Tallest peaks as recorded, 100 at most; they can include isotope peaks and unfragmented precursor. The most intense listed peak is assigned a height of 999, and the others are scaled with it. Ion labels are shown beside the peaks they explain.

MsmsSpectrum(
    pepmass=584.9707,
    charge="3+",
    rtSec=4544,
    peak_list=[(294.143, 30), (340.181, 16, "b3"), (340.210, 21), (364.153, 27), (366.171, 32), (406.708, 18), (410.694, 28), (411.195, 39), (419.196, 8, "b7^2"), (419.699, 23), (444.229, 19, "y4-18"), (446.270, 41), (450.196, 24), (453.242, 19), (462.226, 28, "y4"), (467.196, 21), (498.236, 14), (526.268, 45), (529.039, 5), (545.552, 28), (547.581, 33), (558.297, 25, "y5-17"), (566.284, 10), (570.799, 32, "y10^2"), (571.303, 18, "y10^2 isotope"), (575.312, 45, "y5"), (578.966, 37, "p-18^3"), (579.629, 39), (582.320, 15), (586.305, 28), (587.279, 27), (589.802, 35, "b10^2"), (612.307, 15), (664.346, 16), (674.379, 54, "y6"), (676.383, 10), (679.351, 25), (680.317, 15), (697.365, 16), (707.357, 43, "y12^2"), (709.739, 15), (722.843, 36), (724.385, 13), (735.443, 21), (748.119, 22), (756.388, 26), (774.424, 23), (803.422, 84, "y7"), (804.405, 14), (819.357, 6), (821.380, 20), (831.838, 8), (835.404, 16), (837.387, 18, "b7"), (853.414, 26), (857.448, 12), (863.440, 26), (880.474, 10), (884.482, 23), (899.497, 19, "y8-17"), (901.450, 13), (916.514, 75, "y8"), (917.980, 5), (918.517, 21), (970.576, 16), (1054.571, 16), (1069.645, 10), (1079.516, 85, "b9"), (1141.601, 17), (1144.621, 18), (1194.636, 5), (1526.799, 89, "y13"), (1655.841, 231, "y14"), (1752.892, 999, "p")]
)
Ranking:
1. PELSWSHLEVLEASR - 0.98
Mods: none
Formula: C78H121N21O25
Theoretical neutral mass: 1751.8842 Da
Precursor mass error: +3.4 ppm
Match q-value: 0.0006
Protein's organism: Flavobacterium johnsoniae
Cleavage: one end was not made by the enzyme
Residues the ladder does not order: S4-W5, S6-H7, E12-R15

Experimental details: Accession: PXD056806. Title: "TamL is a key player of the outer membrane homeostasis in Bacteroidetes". Source species: Flavobacterium johnsoniae. The sample: medium: CYE medium. Protease for the digest: trypsin. The data come from timsTOF Pro.